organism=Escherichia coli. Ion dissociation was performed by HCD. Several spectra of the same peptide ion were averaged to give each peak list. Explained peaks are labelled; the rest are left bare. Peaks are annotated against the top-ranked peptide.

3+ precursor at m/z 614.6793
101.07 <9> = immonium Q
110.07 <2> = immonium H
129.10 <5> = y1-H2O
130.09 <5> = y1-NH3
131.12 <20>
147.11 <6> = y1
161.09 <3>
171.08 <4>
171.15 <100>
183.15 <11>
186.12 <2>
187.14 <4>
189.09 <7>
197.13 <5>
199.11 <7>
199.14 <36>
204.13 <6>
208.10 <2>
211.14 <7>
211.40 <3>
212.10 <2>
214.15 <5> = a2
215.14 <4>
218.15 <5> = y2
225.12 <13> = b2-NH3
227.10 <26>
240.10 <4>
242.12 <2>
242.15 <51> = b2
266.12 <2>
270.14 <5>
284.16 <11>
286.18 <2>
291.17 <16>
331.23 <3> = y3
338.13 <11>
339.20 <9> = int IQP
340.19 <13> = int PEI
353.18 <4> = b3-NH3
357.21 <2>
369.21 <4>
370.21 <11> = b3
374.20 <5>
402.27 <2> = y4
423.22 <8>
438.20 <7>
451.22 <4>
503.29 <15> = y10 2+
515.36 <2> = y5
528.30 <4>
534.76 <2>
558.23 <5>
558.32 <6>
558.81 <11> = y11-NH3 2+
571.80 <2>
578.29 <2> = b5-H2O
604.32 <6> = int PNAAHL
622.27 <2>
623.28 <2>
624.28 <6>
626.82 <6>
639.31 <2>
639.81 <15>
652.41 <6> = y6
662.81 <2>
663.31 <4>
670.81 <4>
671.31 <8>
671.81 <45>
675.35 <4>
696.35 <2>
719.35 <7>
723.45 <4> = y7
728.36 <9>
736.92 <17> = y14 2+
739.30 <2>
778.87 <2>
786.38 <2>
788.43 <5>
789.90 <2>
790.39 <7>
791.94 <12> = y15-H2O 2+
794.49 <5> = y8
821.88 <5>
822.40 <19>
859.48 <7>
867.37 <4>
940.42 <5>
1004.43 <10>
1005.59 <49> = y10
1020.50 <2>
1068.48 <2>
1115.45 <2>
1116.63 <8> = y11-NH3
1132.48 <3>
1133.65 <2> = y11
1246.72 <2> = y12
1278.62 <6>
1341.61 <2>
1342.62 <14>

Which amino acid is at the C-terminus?
K (lysine).

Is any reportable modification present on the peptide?
No, none to report.

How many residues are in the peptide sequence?
The peptide has 17 residues.

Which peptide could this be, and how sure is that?
1. LQQPEIQPNAAHLALAK	very high, 99%

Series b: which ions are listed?
b2 and b3.

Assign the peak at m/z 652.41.
m/z 652.41 is due to y6, that is, the last 6 residues (HLALAK), charge 1+.

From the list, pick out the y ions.
y1, y2, y3, y4, y5, y6, y7, y8, y10, y11, y12 and y14.